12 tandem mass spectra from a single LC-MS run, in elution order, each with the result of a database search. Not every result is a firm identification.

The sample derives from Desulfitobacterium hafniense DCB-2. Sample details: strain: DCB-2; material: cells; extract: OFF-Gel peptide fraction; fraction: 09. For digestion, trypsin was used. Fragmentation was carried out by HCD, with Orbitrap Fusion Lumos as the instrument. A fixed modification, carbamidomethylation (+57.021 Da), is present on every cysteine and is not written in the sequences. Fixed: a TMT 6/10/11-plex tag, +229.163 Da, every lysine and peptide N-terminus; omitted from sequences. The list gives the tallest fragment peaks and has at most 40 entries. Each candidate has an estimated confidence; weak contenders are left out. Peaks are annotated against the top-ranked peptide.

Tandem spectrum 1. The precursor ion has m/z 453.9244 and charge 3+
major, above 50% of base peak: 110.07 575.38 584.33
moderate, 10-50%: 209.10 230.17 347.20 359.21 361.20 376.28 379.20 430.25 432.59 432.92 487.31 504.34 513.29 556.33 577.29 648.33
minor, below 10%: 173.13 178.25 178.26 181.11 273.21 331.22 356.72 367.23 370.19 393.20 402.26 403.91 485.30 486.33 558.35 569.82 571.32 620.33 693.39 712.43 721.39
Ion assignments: [(110.07, "immonium H"), (181.11, "int. AH-CO"), (209.10, "int. AH"), (230.17, "intact tag"), (331.22, "a1"), (356.72, "y4^2+"), (359.21, "b1"), (376.28, "y1"), (393.20, "b5^2+"), (402.26, "a2"), (430.25, "b2"), (432.59, "prec-CH4SO^3+"), (432.92, "prec-CH4SO^3+ M+1"), (486.33, "y2-H2O"), (487.31, "y2-NH3"), (504.34, "y2"), (513.29, "b3-CH4SO"), (558.35, "y3-NH3"), (575.38, "y3"), (577.29, "b3"), (584.33, "b4-CH4SO"), (620.33, "a4"), (648.33, "b4"), (712.43, "y4"), (721.39, "b5-CH4SO")]
Best match: EAM[Oxidation]AHAQK
Certainty: 0.99
Matched intensity: 84%
Protein: Dak phosphatase (Dhaf_3837, B8FS65)
Organism: Desulfitobacterium hafniense

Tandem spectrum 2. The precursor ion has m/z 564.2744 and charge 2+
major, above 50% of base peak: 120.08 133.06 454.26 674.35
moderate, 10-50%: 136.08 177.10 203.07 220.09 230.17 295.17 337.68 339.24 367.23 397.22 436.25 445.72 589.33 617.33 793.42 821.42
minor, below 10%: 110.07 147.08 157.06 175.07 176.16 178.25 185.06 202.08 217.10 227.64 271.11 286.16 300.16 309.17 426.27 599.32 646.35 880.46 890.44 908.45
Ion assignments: [(110.07, "immonium H"), (120.08, "immonium F"), (133.06, "y1"), (136.08, "immonium Y"), (147.08, "int. SS-CO"), (157.06, "int. SS-H2O"), (175.07, "int. SS"), (202.08, "y2-H2O"), (203.07, "y2-NH3"), (220.09, "y2"), (230.17, "intact tag"), (337.68, "b4^2+"), (339.24, "a1"), (367.23, "b1"), (426.27, "a2"), (436.25, "b2-H2O"), (445.72, "b6-H2O^2+"), (454.26, "b2"), (589.33, "a3"), (599.32, "b3-H2O"), (617.33, "b3"), (646.35, "a4"), (674.35, "b4"), (793.42, "a5"), (821.42, "b5"), (880.46, "a6"), (890.44, "b6-H2O"), (908.45, "b6")]
Best match: HSYGFSSN
Certainty: 0.99
Matched intensity: 85%
Protein: Transcriptional regulator, LysR family (Dhaf_1148, B8G0Z2)
Organism: Desulfitobacterium hafniense

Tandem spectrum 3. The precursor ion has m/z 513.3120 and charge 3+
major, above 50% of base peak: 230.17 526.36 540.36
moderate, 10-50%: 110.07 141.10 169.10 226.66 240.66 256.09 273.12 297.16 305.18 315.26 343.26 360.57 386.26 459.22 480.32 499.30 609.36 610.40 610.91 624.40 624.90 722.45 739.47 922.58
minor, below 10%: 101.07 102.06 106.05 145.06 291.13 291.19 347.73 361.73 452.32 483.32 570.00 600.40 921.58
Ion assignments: [(101.07, "immonium Q"), (102.06, "immonium E"), (106.05, "y1"), (110.07, "immonium H"), (141.10, "int. PA-CO"), (145.06, "y2-H2O"), (169.10, "int. PA"), (230.17, "intact tag"), (240.66, "b2^2+"), (273.12, "y3-H2O"), (291.13, "y3"), (297.16, "int. PAQ"), (305.18, "b3^2+"), (315.26, "a1"), (343.26, "b1"), (361.73, "b4^2+"), (452.32, "a2"), (459.22, "y5"), (480.32, "b2"), (526.36, "int. KPA"), (540.36, "b5^2+"), (600.40, "int. ELK"), (609.36, "b3"), (624.40, "b7^2+"), (624.90, "b7^2+ M+1"), (722.45, "b4")]
Best match: LHELKPAQGS
Certainty: 0.99
Matched intensity: 77%
Protein: Large ribosomal subunit protein uL15 (rplO, B8G1Y5)
Organism: Desulfitobacterium hafniense

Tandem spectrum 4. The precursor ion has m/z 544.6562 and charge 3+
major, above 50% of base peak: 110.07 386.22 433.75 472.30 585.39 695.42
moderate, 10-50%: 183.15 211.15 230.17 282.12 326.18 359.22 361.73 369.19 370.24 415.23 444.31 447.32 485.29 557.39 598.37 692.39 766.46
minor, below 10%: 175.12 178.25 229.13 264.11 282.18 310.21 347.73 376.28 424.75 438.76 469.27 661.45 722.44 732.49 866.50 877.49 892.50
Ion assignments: no ion series assigned
Best match: no peptide assigned

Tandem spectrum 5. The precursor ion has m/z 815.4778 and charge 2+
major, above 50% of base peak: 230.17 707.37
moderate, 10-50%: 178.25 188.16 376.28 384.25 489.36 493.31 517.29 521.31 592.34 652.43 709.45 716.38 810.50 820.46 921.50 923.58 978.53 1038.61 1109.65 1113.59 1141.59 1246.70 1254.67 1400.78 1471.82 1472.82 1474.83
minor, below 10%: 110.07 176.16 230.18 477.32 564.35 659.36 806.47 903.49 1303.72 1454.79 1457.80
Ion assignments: [(110.07, "immonium H"), (230.17, "intact tag"), (376.28, "y1"), (384.25, "b2"), (489.36, "y2"), (493.31, "a3"), (521.31, "b3"), (564.35, "a4"), (592.34, "b4"), (652.43, "y3"), (707.37, "b5"), (709.45, "y4"), (806.47, "prec-H2O^2+"), (810.50, "y5"), (820.46, "b6"), (903.49, "b7-H2O"), (921.50, "b7"), (923.58, "y6"), (978.53, "b8"), (1038.61, "y7"), (1109.65, "y8"), (1113.59, "a9"), (1141.59, "b9"), (1246.70, "y9"), (1254.67, "b10"), (1303.72, "y10")]
Best match: PGHADLTGYLK
Certainty: 0.99
Matched intensity: 73%
Protein: Chorismate synthase (aroC, B8FQ92)
Organism: Desulfitobacterium hafniense

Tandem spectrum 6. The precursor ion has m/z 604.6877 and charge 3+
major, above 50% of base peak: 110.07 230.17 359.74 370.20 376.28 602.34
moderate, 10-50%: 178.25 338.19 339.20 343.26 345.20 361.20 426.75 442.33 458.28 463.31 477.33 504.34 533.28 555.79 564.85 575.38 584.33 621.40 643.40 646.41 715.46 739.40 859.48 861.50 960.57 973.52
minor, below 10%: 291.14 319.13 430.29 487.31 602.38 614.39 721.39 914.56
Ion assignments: no ion series assigned
Best match: unknown

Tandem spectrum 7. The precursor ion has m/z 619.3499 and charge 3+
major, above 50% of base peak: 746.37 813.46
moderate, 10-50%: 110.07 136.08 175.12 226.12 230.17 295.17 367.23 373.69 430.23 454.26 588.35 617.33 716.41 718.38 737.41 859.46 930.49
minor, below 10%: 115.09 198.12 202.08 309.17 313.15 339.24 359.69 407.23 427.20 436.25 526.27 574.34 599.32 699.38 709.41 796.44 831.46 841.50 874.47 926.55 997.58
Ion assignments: [(110.07, "immonium H"), (136.08, "immonium Y"), (175.12, "y1"), (198.12, "int. PQ-CO"), (202.08, "int. SN"), (226.12, "int. PQ"), (230.17, "intact tag"), (309.17, "b3^2+"), (313.15, "int. PQS"), (339.24, "a1"), (367.23, "b1"), (373.69, "b4^2+"), (407.23, "y7^2+"), (427.20, "int. PQSN"), (430.23, "b5^2+"), (436.25, "b2-H2O"), (454.26, "b2"), (526.27, "int. PQSNV"), (588.35, "y5"), (599.32, "b3-H2O"), (617.33, "b3"), (699.38, "y6-NH3"), (716.41, "y6"), (718.38, "a4"), (746.37, "b4"), (796.44, "y7-NH3"), (813.46, "y7"), (831.46, "a5"), (859.46, "b5"), (926.55, "y8"), (930.49, "b6"), (997.58, "y9")]
Best match: HSYELALPQSNVIR
Certainty: 0.99
Matched intensity: 89%
Protein: Phosphoglucomutase (Dhaf_2815, B8FXC0)
Organism: Desulfitobacterium hafniense

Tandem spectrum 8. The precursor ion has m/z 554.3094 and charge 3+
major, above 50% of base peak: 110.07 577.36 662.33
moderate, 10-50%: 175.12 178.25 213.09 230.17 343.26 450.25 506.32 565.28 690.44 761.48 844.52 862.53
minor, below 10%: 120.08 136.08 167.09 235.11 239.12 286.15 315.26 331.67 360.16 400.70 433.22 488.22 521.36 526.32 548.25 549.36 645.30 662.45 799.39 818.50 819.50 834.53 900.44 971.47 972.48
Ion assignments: [(110.07, "immonium H"), (120.08, "immonium F"), (136.08, "immonium Y"), (175.12, "y1"), (213.09, "int. PD"), (230.17, "intact tag"), (235.11, "int. YA"), (239.12, "int. TH"), (286.15, "y2-NH3"), (315.26, "a1"), (331.67, "y5^2+"), (343.26, "b1"), (360.16, "int. PDF"), (433.22, "y3-NH3"), (450.25, "y3"), (488.22, "int. PDFQ"), (506.32, "b2"), (548.25, "y4-NH3"), (549.36, "a3"), (565.28, "y4"), (577.36, "b3"), (645.30, "y5-NH3"), (662.33, "y5"), (662.45, "a4"), (690.44, "b4"), (761.48, "b5"), (799.39, "y6"), (834.53, "a6"), (844.52, "b6-H2O"), (862.53, "b6"), (900.44, "y7"), (971.47, "y8"), (972.48, "y8 M+1")]
Best match: LYAIATHPDFQR
Certainty: 0.99
Matched intensity: 93%
Protein: GCN5-related N-acetyltransferase (Dhaf_2383, B8FTH8)
Organism: Desulfitobacterium hafniense

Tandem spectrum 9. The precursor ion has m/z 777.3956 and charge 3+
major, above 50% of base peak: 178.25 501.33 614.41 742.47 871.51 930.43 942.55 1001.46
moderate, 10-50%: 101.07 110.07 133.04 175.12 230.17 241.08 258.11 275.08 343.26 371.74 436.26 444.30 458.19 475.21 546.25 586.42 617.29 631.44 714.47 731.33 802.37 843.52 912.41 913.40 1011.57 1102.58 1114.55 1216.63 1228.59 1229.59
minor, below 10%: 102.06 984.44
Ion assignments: [(101.07, "immonium Q"), (102.06, "immonium E"), (110.07, "immonium H"), (133.04, "immonium C(cam)"), (175.12, "y1"), (230.17, "intact tag"), (258.11, "int. QE"), (275.08, "int. CN"), (343.26, "b1"), (444.30, "b2"), (458.19, "y3-NH3"), (475.21, "y3"), (501.33, "b3"), (546.25, "y4"), (586.42, "a4"), (614.41, "b4"), (617.29, "y5"), (714.47, "a5"), (731.33, "y6"), (742.47, "b5"), (802.37, "y7"), (843.52, "a6"), (871.51, "b6"), (913.40, "y8-NH3"), (930.43, "y8"), (942.55, "b7"), (984.44, "y9-NH3"), (1001.46, "y9"), (1102.58, "b8"), (1114.55, "y10"), (1216.63, "b9"), (1228.59, "y11"), (1229.59, "y11 M+1")]
Best match: LTGLQEACNLAQANAAHM[Dioxidation]R
Certainty: 0.85
Matched intensity: 85%
Protein: Phage shock protein A, PspA (Dhaf_3075, B8G037)
Organism: Desulfitobacterium hafniense

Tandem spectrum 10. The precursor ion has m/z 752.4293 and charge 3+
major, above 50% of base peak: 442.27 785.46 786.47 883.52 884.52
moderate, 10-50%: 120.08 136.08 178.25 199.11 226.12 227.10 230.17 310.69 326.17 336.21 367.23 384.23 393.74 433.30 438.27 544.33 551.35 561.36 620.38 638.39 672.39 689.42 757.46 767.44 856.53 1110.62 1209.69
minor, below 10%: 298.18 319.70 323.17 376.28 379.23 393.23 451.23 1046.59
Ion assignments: [(120.08, "immonium F"), (136.08, "immonium Y"), (199.11, "int. PE-CO"), (226.12, "int. PQ"), (227.10, "int. PE"), (230.17, "intact tag"), (310.69, "b4-H2O^2+"), (319.70, "b4^2+"), (323.17, "int. PPQ"), (326.17, "int. VPE"), (367.23, "b1"), (376.28, "y1"), (384.23, "b5-H2O^2+"), (393.23, "b5^2+"), (393.74, "y5^2+"), (433.30, "y2"), (438.27, "b2"), (442.27, "y6^2+"), (451.23, "int. PPQQ"), (544.33, "y3-NH3"), (551.35, "b3"), (561.36, "y3"), (620.38, "b4-H2O"), (638.39, "b4"), (672.39, "y4-NH3"), (689.42, "y4"), (757.46, "a5"), (767.44, "b5-H2O"), (785.46, "b5"), (786.47, "y5"), (856.53, "a6"), (883.52, "y6"), (884.52, "b6"), (1046.59, "y7"), (1110.62, "b8"), (1209.69, "b9")]
Best match: HAISFVPEVYPPQQGK
Certainty: 0.99
Matched intensity: 97%
Protein: Rubrerythrin (Dhaf_2235, B8FSQ7)
Organism: Desulfitobacterium hafniense

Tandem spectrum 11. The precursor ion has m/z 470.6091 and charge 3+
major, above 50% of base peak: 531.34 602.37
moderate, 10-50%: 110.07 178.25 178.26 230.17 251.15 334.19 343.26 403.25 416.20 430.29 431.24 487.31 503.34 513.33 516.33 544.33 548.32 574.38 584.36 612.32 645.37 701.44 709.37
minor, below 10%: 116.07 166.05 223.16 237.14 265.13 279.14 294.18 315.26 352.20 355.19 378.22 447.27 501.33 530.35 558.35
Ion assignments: [(110.07, "immonium H"), (166.05, "y1"), (223.16, "int. HL-CO"), (230.17, "intact tag"), (237.14, "int. VH"), (251.15, "int. HL"), (279.14, "y2"), (294.18, "int. VPP"), (315.26, "a1"), (334.19, "int. PVH"), (343.26, "b1"), (352.20, "y3-CH4SO"), (355.19, "y6^2+"), (416.20, "y3"), (430.29, "b2"), (431.24, "int. PPVH"), (447.27, "int. PVHL"), (503.34, "a3"), (513.33, "b3-H2O"), (531.34, "b3"), (544.33, "int. PPVHL"), (548.32, "y5-CH4SO"), (574.38, "a4"), (584.36, "b4-H2O"), (602.37, "b4"), (612.32, "y5"), (645.37, "y6-CH4SO"), (701.44, "b5"), (709.37, "y6")]
Best match: LSTAVPPVHLM[Oxidation]
Certainty: 0.99
Matched intensity: 84%
Protein: 4Fe-4S ferredoxin-type domain-containing protein (Dhaf_2910, B8FYL0)
Organism: Desulfitobacterium hafniense

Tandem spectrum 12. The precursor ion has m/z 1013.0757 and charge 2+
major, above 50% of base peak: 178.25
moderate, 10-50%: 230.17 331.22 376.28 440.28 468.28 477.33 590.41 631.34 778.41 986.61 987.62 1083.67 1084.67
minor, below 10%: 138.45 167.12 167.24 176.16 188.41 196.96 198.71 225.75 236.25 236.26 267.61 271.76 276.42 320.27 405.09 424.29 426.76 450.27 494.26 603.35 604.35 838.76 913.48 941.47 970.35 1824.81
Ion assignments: [(230.17, "intact tag"), (331.22, "b1"), (376.28, "y1"), (440.28, "a2"), (450.27, "b2-H2O"), (468.28, "b2"), (477.33, "y2"), (494.26, "int. PPLAD"), (590.41, "y3"), (603.35, "a3"), (604.35, "a3 M+1"), (631.34, "b3"), (778.41, "b4"), (913.48, "a5"), (941.47, "b5"), (986.61, "y7"), (987.62, "y7 M+1"), (1083.67, "y8"), (1084.67, "y8 M+1")]
Best match: THYFYPPLADLTK picked at isotope +1
Certainty: 0.99
Matched intensity: 58%
Protein: Cytoplasmic chaperone TorD family protein (Dhaf_4691, B8FXT7)
Organism: Desulfitobacterium hafniense